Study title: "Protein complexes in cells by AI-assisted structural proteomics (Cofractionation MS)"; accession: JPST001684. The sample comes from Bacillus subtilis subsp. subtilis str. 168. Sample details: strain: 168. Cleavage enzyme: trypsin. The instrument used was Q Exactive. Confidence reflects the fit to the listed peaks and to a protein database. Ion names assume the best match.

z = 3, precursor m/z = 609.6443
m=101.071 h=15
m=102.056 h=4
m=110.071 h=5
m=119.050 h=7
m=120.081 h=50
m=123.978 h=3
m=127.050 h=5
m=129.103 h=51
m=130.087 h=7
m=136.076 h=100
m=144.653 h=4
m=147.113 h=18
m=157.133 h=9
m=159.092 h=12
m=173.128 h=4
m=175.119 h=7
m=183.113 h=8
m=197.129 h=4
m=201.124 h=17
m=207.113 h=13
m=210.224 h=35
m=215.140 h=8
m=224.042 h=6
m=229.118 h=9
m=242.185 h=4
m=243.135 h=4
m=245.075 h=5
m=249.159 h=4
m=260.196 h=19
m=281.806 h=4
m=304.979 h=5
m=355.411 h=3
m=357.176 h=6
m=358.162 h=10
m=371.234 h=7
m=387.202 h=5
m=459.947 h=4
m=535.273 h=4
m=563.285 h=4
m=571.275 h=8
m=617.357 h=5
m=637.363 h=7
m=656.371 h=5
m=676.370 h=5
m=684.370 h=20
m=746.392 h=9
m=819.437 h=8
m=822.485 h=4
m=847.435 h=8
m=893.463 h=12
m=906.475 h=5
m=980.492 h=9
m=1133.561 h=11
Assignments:
102.056,imm. E
120.081,imm. F
129.103,y1-H2O
130.087,y1-NH3
136.076,imm. Y
147.113,y1
173.128,internal-SI-CO
183.113,internal-SI-H2O
201.124,internal-SI
215.140,internal-EL-CO
229.118,internal-LD
242.185,y2-H2O
243.135,internal-EL
245.075,internal-DE
260.196,y2
358.162,internal-ELD
371.234,y3-H2O
387.202,b3
563.285,y9-H2O++
571.275,b5
617.357,y5
656.371,a6
684.370,b6
746.392,y6
819.437,a7
847.435,b7
893.463,y7
980.492,y8
Rank 1: TERPSIYSFELDEIK
Match probability: 99%
Mods: none
Elemental formula: C82H127N19O28
Matched intensity: 69%
Backbone bonds with an ion: 9 of 14
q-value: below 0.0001
Organism: Bacillus subtilis
Neutral mass: 1825.911 Da
Residues whose order the peaks leave open: T1-R3, P4-S5, L11-E13